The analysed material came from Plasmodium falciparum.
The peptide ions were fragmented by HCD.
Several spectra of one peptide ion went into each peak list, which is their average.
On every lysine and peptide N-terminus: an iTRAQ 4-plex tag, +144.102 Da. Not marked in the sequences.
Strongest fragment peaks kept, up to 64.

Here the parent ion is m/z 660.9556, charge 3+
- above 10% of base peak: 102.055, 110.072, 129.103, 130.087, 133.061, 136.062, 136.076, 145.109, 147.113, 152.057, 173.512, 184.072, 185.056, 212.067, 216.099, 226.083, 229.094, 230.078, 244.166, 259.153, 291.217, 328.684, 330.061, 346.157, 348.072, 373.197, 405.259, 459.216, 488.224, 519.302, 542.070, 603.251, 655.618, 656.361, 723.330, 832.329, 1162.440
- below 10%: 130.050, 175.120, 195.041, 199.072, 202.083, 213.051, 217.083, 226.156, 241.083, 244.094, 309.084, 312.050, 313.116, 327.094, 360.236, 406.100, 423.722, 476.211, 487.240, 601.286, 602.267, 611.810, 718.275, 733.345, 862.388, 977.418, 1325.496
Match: NNDDDNTDNYHNNK
Chance of being right: 0.99
PTMs: only the fixed ones
Backbone bonds with an ion: 11 of 13
Order not shown by the fragments: T7-N9
Explained peaks: 291.217 [y1 +K] | 405.259 [y2 +N] | 519.302 [y3 +N] | 656.361 [y4 +H] | 328.684 [y4^2+] | 259.153 [b1 +N] | 373.197 [b2 +N] | 488.224 [b3 +D] | 603.251 [b4 +D] | 718.275 [b5 +D] | 832.329 [b6 +N] | 1162.440 [b9 +TDN] | 1325.496 [b10 +Y] | 110.072 [H immonium] | 136.076 [Y immonium] | 145.109 [intact tag]